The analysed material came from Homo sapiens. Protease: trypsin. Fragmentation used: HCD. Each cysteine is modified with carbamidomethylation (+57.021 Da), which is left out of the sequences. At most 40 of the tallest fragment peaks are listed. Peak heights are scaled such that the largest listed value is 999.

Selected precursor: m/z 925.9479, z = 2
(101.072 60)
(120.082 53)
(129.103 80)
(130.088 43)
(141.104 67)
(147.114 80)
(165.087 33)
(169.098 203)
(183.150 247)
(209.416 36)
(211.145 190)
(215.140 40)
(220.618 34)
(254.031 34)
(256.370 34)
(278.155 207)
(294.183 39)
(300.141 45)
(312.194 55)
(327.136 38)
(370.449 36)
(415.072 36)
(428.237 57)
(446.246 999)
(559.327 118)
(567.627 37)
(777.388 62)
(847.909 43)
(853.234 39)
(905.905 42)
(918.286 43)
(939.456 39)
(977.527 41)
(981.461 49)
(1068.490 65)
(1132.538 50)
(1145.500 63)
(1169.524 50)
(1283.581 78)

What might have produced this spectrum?
* PLTQQNTSCDFLPAMK | very high, 99%

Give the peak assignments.
446.25 [y4] | 183.15 [a2] | 278.16 [y2] | 169.10 [int PA] | 211.15 [b2] | 559.33 [y5] | 129.10 [y1-H2O] | 147.11 [y1] | 1283.58 [y11] | 141.10 [int PA-CO] | 1068.49 [y9] | 1145.50 [b10] | 101.07 [Q immonium] | 428.24 [y4-H2O] | 312.19 [b3] | 120.08 [F immonium] | 981.46 [y8] | 300.14 [int PAM] | 130.09 [y1-NH3] | 215.14 [int LT] | 294.18 [b3-H2O]

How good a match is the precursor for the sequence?
With a calculated m/z of 925.9424, the error comes to +5.9 ppm.

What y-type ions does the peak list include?
y1, y2, y4, y5, y8, y9 and y11.

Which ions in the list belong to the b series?
b2, b3 and b10.